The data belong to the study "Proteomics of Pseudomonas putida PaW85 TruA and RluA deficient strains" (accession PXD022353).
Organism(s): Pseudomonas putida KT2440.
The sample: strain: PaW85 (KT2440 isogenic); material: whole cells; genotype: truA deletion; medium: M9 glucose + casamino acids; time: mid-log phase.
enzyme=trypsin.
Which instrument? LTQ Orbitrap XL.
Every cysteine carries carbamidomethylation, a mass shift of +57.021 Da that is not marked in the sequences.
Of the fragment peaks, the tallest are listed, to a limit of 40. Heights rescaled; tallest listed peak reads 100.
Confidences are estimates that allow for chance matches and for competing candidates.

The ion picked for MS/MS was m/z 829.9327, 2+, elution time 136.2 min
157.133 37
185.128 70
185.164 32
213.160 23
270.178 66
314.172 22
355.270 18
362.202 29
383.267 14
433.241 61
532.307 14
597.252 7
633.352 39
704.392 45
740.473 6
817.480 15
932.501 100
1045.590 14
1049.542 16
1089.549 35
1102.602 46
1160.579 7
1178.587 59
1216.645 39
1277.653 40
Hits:
1. LAEENGIDLATVAGTGK | 99%
Cleavages seen: 12 of 16 | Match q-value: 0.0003 | Protein match: Dihydrolipoyllysine-residue succinyltransferase component of 2-oxoglutarate dehydrogenase complex (sucB, Q88FB0) | Organism: Pseudomonas putida | Order not fixed by the main ion series: L1-A2, G14-K17
Explained peaks:
ion	m/z
a2	157.13
b2	185.13
b3	314.17
y4	362.20
y5	433.24
y6	532.31
b6-17	597.25
y7	633.35
y8	704.39
y9	817.48
y10	932.50
y11	1045.59
y12	1102.60
y13	1216.65
Probably mixed in: VLGLVENSSTTAIVEK, charge 2, m/z 830.47; its peaks: b2 213.16, b3 270.18, b4 383.27, y10 1049.54, y11 1178.59, y12 1277.65